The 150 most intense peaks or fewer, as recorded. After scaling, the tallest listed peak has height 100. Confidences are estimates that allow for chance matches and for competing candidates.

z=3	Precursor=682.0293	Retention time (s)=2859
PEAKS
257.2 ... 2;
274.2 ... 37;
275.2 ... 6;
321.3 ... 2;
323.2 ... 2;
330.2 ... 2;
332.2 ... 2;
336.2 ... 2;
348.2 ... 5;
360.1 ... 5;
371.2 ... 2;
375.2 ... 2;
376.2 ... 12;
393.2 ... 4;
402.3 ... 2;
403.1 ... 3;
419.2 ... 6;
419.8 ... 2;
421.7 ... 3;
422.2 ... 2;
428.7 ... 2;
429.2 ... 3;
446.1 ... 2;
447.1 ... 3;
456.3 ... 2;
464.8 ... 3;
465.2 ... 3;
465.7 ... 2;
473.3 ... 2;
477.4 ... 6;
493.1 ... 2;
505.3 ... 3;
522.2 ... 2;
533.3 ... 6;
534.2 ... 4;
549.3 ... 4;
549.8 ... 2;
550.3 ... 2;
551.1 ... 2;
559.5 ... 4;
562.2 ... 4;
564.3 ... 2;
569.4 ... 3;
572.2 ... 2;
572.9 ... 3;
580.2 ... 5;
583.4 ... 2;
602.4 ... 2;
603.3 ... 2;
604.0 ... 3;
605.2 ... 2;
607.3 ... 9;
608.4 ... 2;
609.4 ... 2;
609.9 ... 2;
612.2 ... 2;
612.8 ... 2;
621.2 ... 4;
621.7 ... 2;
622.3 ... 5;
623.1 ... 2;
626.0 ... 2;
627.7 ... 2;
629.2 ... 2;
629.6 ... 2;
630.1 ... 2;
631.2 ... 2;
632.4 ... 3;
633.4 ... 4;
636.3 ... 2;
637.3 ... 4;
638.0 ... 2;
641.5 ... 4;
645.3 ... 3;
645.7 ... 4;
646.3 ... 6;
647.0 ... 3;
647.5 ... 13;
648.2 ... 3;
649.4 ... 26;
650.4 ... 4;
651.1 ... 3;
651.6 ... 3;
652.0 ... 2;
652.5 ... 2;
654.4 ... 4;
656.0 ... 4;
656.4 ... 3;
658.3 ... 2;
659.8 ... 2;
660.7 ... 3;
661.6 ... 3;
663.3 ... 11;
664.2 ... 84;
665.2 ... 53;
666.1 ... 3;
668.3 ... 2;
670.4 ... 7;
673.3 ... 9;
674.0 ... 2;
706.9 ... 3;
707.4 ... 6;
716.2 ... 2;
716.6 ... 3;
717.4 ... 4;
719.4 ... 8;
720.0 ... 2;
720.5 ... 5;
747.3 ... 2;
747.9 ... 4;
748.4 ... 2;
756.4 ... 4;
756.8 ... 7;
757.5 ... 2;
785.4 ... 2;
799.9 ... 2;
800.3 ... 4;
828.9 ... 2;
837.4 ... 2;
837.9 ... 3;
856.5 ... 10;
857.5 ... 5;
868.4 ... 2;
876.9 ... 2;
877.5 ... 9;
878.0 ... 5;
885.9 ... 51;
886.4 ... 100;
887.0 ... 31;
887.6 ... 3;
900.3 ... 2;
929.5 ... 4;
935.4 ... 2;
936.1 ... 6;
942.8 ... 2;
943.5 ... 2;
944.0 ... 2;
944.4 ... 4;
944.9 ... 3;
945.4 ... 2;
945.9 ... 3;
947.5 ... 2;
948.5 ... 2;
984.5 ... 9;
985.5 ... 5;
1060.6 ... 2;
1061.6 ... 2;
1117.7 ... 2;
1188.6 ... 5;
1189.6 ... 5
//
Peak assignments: y(2) at 274.2; y(5) at 533.3; y(6) at 632.4; y(7) at 719.4; y(8) at 856.5; y(10) at 984.5; b(1) at 376.2; b(2) at 477.4; b(12)²⁺ at 663.3; b(17)²⁺ at 886.4; b(8)-H2O at 929.5; y(8) iso1 at 857.5; y(10) iso1 at 985.5
Possible identities:
- [+304.2071]-ATPAASGSLGAHSVSGN[+0.9840]VR, probability 99%
Mods: a TMTpro tag on the N-terminus and deamidation on N17 | Molecular formula: C79[13C]7H143N25[15N]2O30 | Cleavages seen: 8 of 18 | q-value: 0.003 | Protein: DUF4097 domain-containing protein (KY5_2565, A0A291Q7X3) | Location: 218-236 | Protein's organism: Streptomyces formicae

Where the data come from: The sample material stems from Streptomyces formicae. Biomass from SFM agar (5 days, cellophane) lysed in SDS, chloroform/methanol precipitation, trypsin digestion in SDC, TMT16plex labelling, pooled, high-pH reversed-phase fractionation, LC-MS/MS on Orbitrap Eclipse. Sample conditions: material: whole-cell biomass; medium: SFM agar; time: 5 days growth. Digestion of the proteins employed trypsin. MS instrument: Orbitrap Eclipse | fragmentation: CID. MS2 resolution: low (0.5 m/z tolerance).